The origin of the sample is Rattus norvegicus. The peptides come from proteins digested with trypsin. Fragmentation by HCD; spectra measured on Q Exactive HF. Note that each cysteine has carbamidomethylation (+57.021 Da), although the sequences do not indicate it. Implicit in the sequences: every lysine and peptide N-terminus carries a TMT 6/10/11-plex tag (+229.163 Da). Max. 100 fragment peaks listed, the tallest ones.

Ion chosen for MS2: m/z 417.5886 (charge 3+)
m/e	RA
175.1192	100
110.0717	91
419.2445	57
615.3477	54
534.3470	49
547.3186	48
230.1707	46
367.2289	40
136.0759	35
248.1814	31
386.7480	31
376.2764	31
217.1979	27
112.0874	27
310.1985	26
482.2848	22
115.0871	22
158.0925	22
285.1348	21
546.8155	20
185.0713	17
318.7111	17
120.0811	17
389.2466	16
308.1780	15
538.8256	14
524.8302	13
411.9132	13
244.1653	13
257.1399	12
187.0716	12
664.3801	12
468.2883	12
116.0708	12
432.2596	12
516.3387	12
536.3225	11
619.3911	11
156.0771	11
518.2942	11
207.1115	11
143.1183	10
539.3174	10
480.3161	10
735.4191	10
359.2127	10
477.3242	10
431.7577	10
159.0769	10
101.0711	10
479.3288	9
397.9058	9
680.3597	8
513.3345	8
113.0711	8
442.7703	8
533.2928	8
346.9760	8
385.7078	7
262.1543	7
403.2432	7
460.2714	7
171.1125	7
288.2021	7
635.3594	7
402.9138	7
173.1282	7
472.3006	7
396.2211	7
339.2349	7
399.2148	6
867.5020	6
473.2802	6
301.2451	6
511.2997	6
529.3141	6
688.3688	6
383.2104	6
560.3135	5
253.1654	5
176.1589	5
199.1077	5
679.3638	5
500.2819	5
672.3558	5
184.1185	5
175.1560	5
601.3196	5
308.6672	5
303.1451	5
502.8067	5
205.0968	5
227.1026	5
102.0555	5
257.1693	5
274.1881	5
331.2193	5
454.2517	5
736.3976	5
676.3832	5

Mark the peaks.
175.1192 = y1+ +R, 288.2021 = y2+ +L, 389.2466 = y3+ +T, 518.2942 = y4+ +E, 615.3477 = y5+ +P, 308.1780 = y5++, 442.7703 = y7++ +LR, 367.2289 = b1+ +H, 184.1185 = b1++, 480.3161 = b2+ +L, 318.7111 = b3++ +R, 431.7577 = b5++ +PE, 482.2848 = b6++ +T, 538.8256 = b7++ +L, 158.0925 = y1-NH3+, 500.2819 = y4-H2O+, 867.5020 = y7-NH3+, 619.3911 = b3-NH3+, 310.1985 = b3-NH3++, 473.2802 = b6-H2O++, 339.2349 = a1+, 411.9132 = prec-NH3+++, 102.0555 = immonium E, 110.0717 = immonium H, 112.0874 = immonium R-NH3, 230.1707 = whole tag

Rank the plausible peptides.
HLRPETLR
Confidence in the match: 99%

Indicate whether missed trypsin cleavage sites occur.
Zero missed sites.

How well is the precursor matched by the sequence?
Theory gives m/z 417.5892; the error is then -1.5 ppm.